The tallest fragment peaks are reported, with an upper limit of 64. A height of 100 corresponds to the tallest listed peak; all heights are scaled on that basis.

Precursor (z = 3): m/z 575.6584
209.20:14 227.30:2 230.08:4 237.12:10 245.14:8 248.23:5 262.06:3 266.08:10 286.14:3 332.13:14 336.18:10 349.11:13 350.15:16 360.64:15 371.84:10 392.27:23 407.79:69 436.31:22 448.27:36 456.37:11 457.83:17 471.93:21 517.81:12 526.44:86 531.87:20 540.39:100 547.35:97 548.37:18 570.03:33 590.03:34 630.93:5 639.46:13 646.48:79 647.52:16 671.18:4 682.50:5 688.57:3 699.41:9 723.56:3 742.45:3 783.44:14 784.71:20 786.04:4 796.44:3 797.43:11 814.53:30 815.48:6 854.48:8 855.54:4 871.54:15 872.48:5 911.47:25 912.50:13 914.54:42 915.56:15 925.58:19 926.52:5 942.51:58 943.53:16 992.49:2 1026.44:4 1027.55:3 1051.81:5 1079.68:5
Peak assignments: 245.14 (y2-NH3), 332.13 (y3-NH3), 349.11 (y3), 350.15 (b4 2+), 360.64 (b8 3+), 392.27 (y7 2+), 407.79 (b5 2+), 436.31 (b6 2+), 448.27 (y4), 456.37 (y9 2+), 471.93 (b7 2+), 517.81 (b13 3+), 540.39 (b8 2+), 547.35 (y5), 548.37 (y5 13C), 570.03 (precursor-H2O 3+), 590.03 (b9 2+), 639.46 (b10 2+), 646.48 (y6), 647.52 (y6 13C), 682.50 (b4-NH3), 699.41 (b4), 723.56 (b12-H2O 2+), 783.44 (y7), 796.44 (b5-H2O), 797.43 (b5-NH3), 814.53 (b5), 815.48 (b5 13C), 871.54 (b6), 872.48 (b6 13C), 911.47 (y9), 912.50 (y9 13C), 942.51 (b7), 943.53 (b7 13C), 1026.44 (y10), 1027.55 (y10 13C), 1079.68 (b8)
Proposed sequence: [TMT6plex]-RLAEDGAHVVVSSR - firm, 99%
Mods: a TMT 6/10/11-plex tag on the N-terminus; Calculated mass: 1723.9532 Da; Precursor mass error: +0.1 ppm; Taxon: Mus musculus

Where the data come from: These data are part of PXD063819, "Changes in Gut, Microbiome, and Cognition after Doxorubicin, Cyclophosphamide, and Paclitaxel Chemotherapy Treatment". The origin of the sample is Mus musculus. Mice were treated with chemotherapy (doxorubicin, cyclophosphamide and paclitaxel) to relate intestinal inflammation, gut microbiome changes and cognitive changes. Proteins were quantified in one TMT multiplex combining treated and control samples, split into basic-pH super-fractions. Proteolysis: trypsin. Note that the instrument was Orbitrap Eclipse. Low-resolution MS/MS; allow 0.5 m/z on fragment masses.